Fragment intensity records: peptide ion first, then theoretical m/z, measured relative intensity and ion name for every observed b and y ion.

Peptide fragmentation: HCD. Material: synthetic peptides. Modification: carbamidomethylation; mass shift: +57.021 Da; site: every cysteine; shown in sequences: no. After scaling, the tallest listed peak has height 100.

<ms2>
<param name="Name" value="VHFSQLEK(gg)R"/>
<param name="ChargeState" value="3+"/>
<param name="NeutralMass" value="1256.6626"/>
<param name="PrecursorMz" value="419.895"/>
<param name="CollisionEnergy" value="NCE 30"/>
<mz_values>237.135 546.299 417.257 599.294 659.383 384.203 175.119 712.378 330.195 511.275 579.804 874.474 787.442 300.150</mz_values>
<intensity_values>100.0 92.0 62.0 42.0 40.0 36.0 31.0 11.0 7.0 6.0 6.0 6.0 5.0 3.0</intensity_values>
<label>"b(2)" "y(3)" "y(2)" "b(5)" "y(4)" "b(3)" "y(1)" "b(6)" "y(4) 2+" "y(7) 2+" "y(8) 2+" "y(6)" "y(5)" "b(5) 2+"</label>
</ms2>

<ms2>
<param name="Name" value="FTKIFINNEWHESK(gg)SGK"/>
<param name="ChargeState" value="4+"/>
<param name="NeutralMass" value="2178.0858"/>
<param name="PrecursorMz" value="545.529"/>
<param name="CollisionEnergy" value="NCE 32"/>
<mz_values>715.326 637.371 658.305 886.438 749.379 845.403 620.336 536.762 490.302 443.723 771.868 291.166 901.945 601.283 204.134 147.113 644.331 1072.517 780.386 249.123 678.334 377.218 533.304 630.316 678.013 647.335 1315.603 1429.646 319.189 375.193 1201.560 432.753</mz_values>
<intensity_values>100.0 80.0 69.0 65.0 58.0 48.0 46.0 44.0 40.0 36.0 34.0 32.0 28.0 24.0 21.0 20.0 18.0 18.0 17.0 16.0 16.0 12.0 11.0 10.0 9.0 6.0 6.0 6.0 4.0 4.0 4.0 3.0</intensity_values>
<label>"y(11) 2+" "b(5)" "y(10) 2+" "y(7)" "y(6)" "y(13) 2+" "y(5)" "y(8) 2+" "b(4)" "y(7) 2+" "y(12) 2+" "y(3)" "y(14) 2+" "y(9) 2+" "y(2)" "y(1)" "y(15) 3+" "y(8)" "b(12) 2+" "b(2)" "b(16) 3+" "b(3)" "y(4)" "b(14) 3+" "y(16) 3+" "b(10) 2+" "y(10)" "y(11)" "b(5) 2+" "y(6) 2+" "y(9)" "b(7) 2+"</label>
</ms2>

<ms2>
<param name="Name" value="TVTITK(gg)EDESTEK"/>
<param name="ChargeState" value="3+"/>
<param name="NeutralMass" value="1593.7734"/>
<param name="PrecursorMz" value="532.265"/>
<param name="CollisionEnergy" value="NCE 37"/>
<mz_values>837.347 201.123 1180.533 708.305 464.235 593.278 590.770 147.113 1079.485 377.203 276.155 540.246 302.171 647.312 1293.617</mz_values>
<intensity_values>100.0 72.0 60.0 56.0 45.0 39.0 32.0 31.0 29.0 24.0 21.0 18.0 11.0 3.0 2.0</intensity_values>
<label>"y(7)" "b(2)" "y(9)" "y(6)" "y(4)" "y(5)" "y(9) 2+" "y(1)" "y(8)" "y(3)" "y(2)" "y(8) 2+" "b(3)" "y(10) 2+" "y(10)"</label>
</ms2>

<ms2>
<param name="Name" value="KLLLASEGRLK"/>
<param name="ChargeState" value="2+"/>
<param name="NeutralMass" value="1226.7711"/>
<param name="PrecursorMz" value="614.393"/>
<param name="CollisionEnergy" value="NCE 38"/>
<mz_values>986.599 760.431 873.515 689.394 1099.683 147.113 473.319 242.186 355.270 260.197 468.354 602.362</mz_values>
<intensity_values>100.0 96.9 87.7 47.7 36.9 29.2 26.2 15.4 12.3 7.7 7.7 7.7</intensity_values>
<label>"y(9)" "y(7)" "y(8)" "y(6)" "y(10)" "y(1)" "y(4)" "b(2)" "b(3)" "y(2)" "b(4)" "y(5)"</label>
</ms2>

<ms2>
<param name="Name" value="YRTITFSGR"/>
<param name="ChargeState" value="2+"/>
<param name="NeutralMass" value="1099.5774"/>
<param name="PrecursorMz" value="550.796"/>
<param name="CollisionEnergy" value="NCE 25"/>
<mz_values>781.420 782.420 320.172 926.473 175.119 567.289 680.373 869.452 534.303 466.241 319.172 421.219 635.351 469.264</mz_values>
<intensity_values>100.0 48.0 41.0 38.0 29.0 28.0 22.0 21.0 13.0 12.0 9.0 9.0 9.0 8.0</intensity_values>
<label>"y(7)" "b(6)" "b(2)" "b(8)" "y(1)" "y(5)" "y(6)" "b(7)" "b(4)" "y(4)" "y(3)" "b(3)" "b(5)" "y(8) 2+"</label>
</ms2>

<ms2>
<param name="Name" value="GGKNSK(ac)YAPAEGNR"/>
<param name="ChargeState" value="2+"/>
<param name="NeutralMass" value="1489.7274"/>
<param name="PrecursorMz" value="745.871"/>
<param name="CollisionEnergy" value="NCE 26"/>
<mz_values>643.316 877.416 714.353 1134.554 1248.597 848.426 614.326 1047.522 777.389 688.849 346.183 357.188 243.145 444.220 475.226 717.360 1145.559 546.263 1316.623</mz_values>
<intensity_values>100.0 75.0 68.0 49.0 44.0 43.0 32.0 28.0 27.0 24.0 17.0 16.0 15.0 14.0 8.0 8.0 8.0 4.0 4.0</intensity_values>
<label>"y(6)" "y(8)" "y(7)" "y(10)" "y(11)" "b(8)" "b(6)" "y(9)" "b(7)" "y(12) 2+" "y(3)" "b(4)" "b(3)" "b(5)" "y(4)" "y(13) 2+" "b(11)" "y(5)" "b(13)"</label>
</ms2>

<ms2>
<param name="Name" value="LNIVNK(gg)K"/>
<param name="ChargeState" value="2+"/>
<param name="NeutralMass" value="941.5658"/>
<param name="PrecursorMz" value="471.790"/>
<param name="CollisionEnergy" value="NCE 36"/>
<mz_values>228.134 503.294 602.362 389.251 715.446 829.489 147.113 341.218</mz_values>
<intensity_values>100.0 61.0 61.0 56.0 33.0 13.0 9.0 6.0</intensity_values>
<label>"b(2)" "y(3)" "y(4)" "y(2)" "y(5)" "y(6)" "y(1)" "b(3)"</label>
</ms2>

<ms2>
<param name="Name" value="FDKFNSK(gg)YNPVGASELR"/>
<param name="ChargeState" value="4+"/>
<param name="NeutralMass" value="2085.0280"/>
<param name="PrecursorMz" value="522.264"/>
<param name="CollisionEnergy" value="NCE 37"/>
<mz_values>632.336 175.119 288.203 504.278 538.266 572.775 575.315 391.198 652.309 731.405 756.367 263.103 417.246 629.796 739.341 828.457 414.732 600.285 981.479</mz_values>
<intensity_values>100.0 15.0 13.0 10.0 5.0 5.0 5.0 4.0 4.0 4.0 4.0 3.0 3.0 3.0 3.0 2.0 1.0 1.0 1.0</intensity_values>
<label>"y(6)" "y(1)" "y(2)" "y(4)" "b(4)" "b(8) 2+" "y(5)" "b(3)" "b(5)" "y(7)" "b(12) 2+" "b(2)" "y(3)" "b(9) 2+" "b(6)" "y(8)" "y(8) 2+" "b(15) 3+" "b(7)"</label>
</ms2>